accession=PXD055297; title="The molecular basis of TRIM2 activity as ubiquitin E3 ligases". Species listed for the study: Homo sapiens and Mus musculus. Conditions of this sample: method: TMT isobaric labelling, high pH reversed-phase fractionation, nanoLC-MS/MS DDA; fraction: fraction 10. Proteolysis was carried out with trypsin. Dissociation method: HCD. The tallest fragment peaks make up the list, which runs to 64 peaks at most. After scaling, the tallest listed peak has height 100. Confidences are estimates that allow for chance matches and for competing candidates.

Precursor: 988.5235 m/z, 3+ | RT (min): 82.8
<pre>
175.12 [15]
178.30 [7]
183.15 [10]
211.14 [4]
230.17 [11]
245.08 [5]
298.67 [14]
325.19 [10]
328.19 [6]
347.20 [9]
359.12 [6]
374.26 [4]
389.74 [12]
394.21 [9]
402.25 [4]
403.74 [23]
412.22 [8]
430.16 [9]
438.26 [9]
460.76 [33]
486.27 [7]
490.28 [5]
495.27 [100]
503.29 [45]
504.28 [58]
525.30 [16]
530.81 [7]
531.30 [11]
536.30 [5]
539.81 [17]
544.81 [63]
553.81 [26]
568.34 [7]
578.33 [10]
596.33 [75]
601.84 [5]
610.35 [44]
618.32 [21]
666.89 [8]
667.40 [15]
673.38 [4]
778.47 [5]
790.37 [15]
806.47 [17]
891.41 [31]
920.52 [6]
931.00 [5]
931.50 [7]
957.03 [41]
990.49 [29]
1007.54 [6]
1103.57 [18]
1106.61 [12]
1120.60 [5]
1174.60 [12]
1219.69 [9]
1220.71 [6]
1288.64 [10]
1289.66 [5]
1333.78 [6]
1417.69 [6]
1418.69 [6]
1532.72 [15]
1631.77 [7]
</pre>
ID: [+229.1629]-AHSAPINSVLLVDENALVTGDDTGGIR (prob. 0.99)
Chemical formula: C124[13C]4H212N35[15N]O44
Monoisotopic mass: 2962.5563 Da
Backbone bonds with an ion: 22 of 26
Protein match: WD repeat-containing protein 55 (Wdr55, Q9CX97)
Location: 126-152
Species: Mus musculus
Residues the ladder does not order: A1-H2, G20-D21, G24-I26
Peaks accounted for:
y1 +R	175.12
y4 +GGI	402.25
y5 +T	503.29
y6 +D	618.32
y8 +GD	790.37
y9 +T	891.41
y10 +V	990.49
y11 +L	1103.57
y12 +A	1174.60
y13 +N	1288.64
y14 +E	1417.69
y15 +D	1532.72
y16 +V	1631.77
b2 +[+229.1629]-AH	438.26
b3 +S	525.30
b4 +A	596.33
b4++	298.67
b5++ +P	347.20
b6 +I	806.47
b6++	403.74
b7 +N	920.52
b7++	460.76
b8 +S	1007.54
b8++	504.28
b9 +V	1106.61
b9++	553.81
b10 +L	1219.69
b10++	610.35
b11++ +L	666.89
b16++	931.00
y5-NH3	486.27
b4-H2O	578.33
b8-H2O++	495.27
b9-H2O++	544.81
b10-NH3++	601.84
a4	568.34
a6	778.47
PI-CO internal	183.15
PI internal	211.14
DE internal	245.08
PIN internal	325.19
LVD internal	328.19
DEN internal	359.12
PINS internal	412.22
DENA internal	430.16
whole tag	230.17
b16++ isotope	931.50
y14 isotope	1418.69